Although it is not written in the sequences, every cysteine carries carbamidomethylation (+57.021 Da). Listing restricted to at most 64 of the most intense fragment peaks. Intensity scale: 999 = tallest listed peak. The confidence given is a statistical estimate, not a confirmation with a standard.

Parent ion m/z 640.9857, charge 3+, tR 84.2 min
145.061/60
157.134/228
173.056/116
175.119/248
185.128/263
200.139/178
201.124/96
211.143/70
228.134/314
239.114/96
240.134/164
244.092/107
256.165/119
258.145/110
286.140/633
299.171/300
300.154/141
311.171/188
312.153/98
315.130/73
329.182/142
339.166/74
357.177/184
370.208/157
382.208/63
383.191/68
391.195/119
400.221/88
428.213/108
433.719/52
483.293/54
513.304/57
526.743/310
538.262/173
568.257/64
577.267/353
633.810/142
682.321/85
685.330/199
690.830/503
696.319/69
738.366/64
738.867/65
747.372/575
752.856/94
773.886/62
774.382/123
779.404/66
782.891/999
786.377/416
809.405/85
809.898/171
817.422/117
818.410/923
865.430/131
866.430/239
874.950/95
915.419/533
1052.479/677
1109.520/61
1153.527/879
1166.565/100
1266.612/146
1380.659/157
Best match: GDLAALNITHETFFSER
Match probability: 99%
Other contenders: none
Modified residues: none
Formula: C85H129N23O28
Explained intensity: 87%
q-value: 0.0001
Precursor neutral mass: 1919.935 Da
Annotated peaks:
a2	145.061
internal LA-CO	157.134
b2	173.056
y1	175.119
internal LA	185.128
internal LN-CO	200.139
internal LN	228.134
internal TH	239.114
internal LAA	256.165
a3	258.145
b3	286.140
internal ALN	299.171
internal DLA	300.154
a4	329.182
b4-H2O	339.166
b4	357.177
internal AALN	370.208
y3	391.195
a5	400.221
b5	428.213
y8²⁺	526.743
y4	538.262
y9-H2O²⁺	568.257
y9²⁺	577.267
y10²⁺	633.810
y11-NH3²⁺	682.321
y5	685.330
y11²⁺	690.830
y12-H2O²⁺	738.366
y12-H2O²⁺ iso1	738.867
y12²⁺	747.372
y13-H2O²⁺	773.886
y13-NH3²⁺	774.382
y13²⁺	782.891
y6	786.377
b15²⁺	809.405
y14-NH3²⁺	809.898
y14²⁺	818.410
y15-NH3²⁺	866.430
y15²⁺	874.950
y7	915.419
y8	1052.479
y9	1153.527
y10	1266.612
y11	1380.659

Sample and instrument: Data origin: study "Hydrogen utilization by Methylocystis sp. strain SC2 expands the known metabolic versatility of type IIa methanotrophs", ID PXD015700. Material from Methylocystis hydrogenophila was analysed. Sample details: strain: SC2; material: cells. Protease used: trypsin. The measurements were made on Q Exactive.